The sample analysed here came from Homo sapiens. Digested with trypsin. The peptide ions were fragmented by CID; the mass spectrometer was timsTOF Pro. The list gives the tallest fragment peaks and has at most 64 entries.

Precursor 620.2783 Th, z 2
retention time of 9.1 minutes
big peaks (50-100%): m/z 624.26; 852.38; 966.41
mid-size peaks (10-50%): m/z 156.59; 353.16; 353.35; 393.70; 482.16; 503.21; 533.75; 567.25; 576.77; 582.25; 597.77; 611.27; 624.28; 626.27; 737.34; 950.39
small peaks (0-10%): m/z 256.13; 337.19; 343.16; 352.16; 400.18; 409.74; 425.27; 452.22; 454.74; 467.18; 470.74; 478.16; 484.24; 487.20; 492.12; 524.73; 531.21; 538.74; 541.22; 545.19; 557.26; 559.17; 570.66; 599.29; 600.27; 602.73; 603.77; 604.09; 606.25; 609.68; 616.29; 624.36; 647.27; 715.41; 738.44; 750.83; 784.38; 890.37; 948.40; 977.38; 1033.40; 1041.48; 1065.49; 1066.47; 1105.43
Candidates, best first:
1. SSVNDIGDDW(kyn)K	high
Modified residues: oxidation to kynurenine on W10; Elemental formula: C51H78N14O22; Theoretical neutral mass: 1238.5415 Da; Matched intensity: 50%; Species: Gallus gallus
Assignments: 256.13 b3-H2O | 337.19 y2 | 343.16 NDI internal | 400.18 NDIG internal | 452.22 y3 | 478.16 GDDW(kyn) internal | 503.21 b5 | 524.73 y9-NH3++ | 567.25 y4 | 576.77 y10++ | 606.25 y5-H2O | 611.27 p-H2O++ | 616.29 b6 | 624.26 y5 | 737.34 y6 | 852.38 y7 | 948.40 y8-H2O | 966.41 y8 | 1065.49 y9